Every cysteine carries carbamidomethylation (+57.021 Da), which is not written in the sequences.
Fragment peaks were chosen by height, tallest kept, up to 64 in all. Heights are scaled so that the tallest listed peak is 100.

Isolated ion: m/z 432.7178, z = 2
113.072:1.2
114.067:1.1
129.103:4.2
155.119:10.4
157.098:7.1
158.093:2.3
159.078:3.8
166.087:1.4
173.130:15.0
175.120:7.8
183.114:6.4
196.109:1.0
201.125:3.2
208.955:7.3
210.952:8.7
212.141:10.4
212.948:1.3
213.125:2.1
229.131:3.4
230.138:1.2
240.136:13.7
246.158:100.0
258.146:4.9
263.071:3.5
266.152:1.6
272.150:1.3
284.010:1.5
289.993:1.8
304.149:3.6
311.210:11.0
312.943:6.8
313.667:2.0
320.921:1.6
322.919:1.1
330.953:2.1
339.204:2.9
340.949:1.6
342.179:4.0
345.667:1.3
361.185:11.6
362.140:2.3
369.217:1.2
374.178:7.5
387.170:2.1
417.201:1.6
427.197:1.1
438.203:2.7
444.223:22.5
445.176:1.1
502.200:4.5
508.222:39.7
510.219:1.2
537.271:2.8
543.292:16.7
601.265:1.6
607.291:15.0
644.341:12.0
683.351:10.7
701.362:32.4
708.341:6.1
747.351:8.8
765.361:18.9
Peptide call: VGTVM[+15.9949]DAR - confident, 99%
Elemental formula: C34H61N11O13S
Theoretical neutral mass: 863.4171 Da
Precursor error: +4.6 ppm
Backbone bonds with an ion: 7 of 7
Identified fragments: y2+ = 246.158, y4+ = 508.222, y7-CH4SO+ = 701.362, y4-CH4SO+ = 444.223, y7+ = 765.361, y5-CH4SO+ = 543.292, y5+ = 607.291, int(TV-CO) = 173.130, b3-H2O+ = 240.136, y6-CH4SO+ = 644.341, y3+ = 361.185, y7-H2O+ = 747.351, y1+ = 175.120, y7-H2O++ = 374.178, b2+ = 157.098, int(TV-H2O) = 183.114, y6+ = 708.341, b3+ = 258.146, a2+ = 129.103, int(GT) = 159.078, y5++ = 304.149, int(M[+15.9949]D) = 263.071, y2-NH3+ = 229.131, int(TV) = 201.125, b4-H2O+ = 339.204, y1-NH3+ = 158.093, int(VM[+15.9949]D) = 362.140, b6-H2O+ = 601.265, y6-H2O++ = 345.667, y5-CH4SO++ = 272.150

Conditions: The sample originates from Homo sapiens. Which fragmentation method? HCD.